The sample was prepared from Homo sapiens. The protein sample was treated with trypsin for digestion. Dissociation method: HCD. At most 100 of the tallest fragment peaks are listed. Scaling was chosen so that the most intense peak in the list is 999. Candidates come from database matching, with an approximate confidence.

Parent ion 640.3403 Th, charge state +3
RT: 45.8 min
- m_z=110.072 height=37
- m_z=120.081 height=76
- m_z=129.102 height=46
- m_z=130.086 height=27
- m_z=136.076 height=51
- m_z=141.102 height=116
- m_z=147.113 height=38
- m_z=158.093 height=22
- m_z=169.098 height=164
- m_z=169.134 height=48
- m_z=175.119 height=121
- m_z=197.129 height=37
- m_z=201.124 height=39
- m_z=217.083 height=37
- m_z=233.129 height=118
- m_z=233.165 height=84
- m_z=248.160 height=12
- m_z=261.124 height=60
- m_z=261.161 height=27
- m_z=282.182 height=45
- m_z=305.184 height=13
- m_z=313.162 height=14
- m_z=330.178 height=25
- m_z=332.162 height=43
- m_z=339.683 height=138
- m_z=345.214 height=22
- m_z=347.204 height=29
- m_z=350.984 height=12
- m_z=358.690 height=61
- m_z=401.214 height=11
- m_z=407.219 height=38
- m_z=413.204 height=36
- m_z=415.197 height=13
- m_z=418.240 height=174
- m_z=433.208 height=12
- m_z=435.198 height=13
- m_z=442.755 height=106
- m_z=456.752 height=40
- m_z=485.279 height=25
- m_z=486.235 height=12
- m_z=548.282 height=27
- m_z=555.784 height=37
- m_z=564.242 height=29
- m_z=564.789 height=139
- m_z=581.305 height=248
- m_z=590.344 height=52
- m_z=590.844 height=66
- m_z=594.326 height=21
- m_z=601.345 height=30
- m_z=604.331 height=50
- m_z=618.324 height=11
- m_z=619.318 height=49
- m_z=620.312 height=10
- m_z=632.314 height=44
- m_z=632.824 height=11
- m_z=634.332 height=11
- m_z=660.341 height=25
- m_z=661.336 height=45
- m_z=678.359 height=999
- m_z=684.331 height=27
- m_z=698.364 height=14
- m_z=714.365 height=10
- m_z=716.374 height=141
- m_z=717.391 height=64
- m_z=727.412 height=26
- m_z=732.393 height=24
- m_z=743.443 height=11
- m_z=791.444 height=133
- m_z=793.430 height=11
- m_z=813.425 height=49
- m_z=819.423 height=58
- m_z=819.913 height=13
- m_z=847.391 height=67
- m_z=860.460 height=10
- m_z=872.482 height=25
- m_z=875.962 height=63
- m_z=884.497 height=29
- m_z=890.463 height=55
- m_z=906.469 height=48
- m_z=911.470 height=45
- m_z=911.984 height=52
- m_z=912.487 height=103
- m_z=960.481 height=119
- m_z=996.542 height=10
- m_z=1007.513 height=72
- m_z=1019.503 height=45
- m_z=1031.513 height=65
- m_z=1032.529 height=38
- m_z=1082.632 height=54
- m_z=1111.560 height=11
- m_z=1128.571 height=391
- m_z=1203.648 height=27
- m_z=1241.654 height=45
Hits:
* PALYRDPVTDIPYATAR (confidence 99%)
Modifications: none; Elemental formula: C87H135N23O26; Monoisotopic mass: 1917.9949 Da; Precursor error: +2.2 ppm; Backbone bonds with an ion: 13 of 16; Source protein: Vacuolar protein sorting-associated protein 72 homolog (VPS72, Q15906); Position in protein: 298-314; Order not fixed by the main ion series: P1-A2, Y4-R5, T15-A16
Fragment matches:
175.119	y1+ +R
347.204	y3+ +TA
418.240	y4+ +A
581.305	y5+ +Y
678.359	y6+ +P
339.683	y6++
791.444	y7+ +I
906.469	y8+ +D
1007.513	y9+ +T
1203.648	y11+ +PV
819.423	y14++ +YRD
875.962	y15++ +L
169.098	b2+ +PA
282.182	b3+ +L
601.345	b5+ +YR
716.374	b6+ +D
358.690	b6++
813.425	b7+ +P
407.219	b7++
456.752	b8++ +V
1128.571	b10+ +TD
564.789	b10++
1241.654	b11+ +I
158.093	y1-NH3+
330.178	y3-NH3+
401.214	y4-NH3+
661.336	y6-NH3+
698.364	b6-H2O+
555.784	b10-H2O++
141.102	a2+
634.332	precursor-H2O+++
169.134	int. PV-CO
197.129	int. PV
201.124	int. VT
217.083	int. TD
233.129	int. PY-CO
261.124	int. PY
332.162	int. PYA
413.204	int. DPVT
433.208	int. PYAT
435.198	int. YRD
548.282	int. LYRD
136.076	Imm-Y